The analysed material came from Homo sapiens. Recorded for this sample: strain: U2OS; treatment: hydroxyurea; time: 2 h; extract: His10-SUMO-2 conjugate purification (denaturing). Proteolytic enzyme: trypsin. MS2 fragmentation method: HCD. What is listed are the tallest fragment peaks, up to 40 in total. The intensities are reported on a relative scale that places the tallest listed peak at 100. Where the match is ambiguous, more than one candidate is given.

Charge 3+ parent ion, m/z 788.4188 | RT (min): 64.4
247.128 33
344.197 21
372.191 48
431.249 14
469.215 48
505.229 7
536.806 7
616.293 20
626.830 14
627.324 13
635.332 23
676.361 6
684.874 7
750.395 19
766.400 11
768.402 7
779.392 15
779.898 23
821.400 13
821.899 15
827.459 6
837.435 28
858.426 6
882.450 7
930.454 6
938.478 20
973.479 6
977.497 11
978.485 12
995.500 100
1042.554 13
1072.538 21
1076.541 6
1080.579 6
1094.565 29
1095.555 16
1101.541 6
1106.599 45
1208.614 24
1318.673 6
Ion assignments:
| m/z | ion |
|---|---|
| 372.191 | int. NVGT |
| 626.830 | b10-NH3²⁺ |
| 635.332 | b10²⁺ |
| 676.361 | b11-NH3²⁺ |
| 684.874 | b11²⁺ |
| 750.395 | y8 |
| 827.459 | b6 |
| 837.435 | y9 |
| 938.478 | y10 |
| 977.497 | y11-H2O |
| 978.485 | y11-NH3 |
| 995.500 | y11 |
| 1042.554 | b8 |
| 1076.541 | y12-H2O |
| 1094.565 | y12 |
| 1208.614 | y13 |
Sequence: [Carbamyl]-KWRELATNLNVGTSSSAASSLK
Certainty: 90%
Elemental formula: C100H167N31O35 | Calculated monoisotopic mass: 2362.2241 Da | Precursor mass error: +4.4 ppm | Matched intensity: 50% | Order taken from the database: K1-A6, T7-N8, S15-K22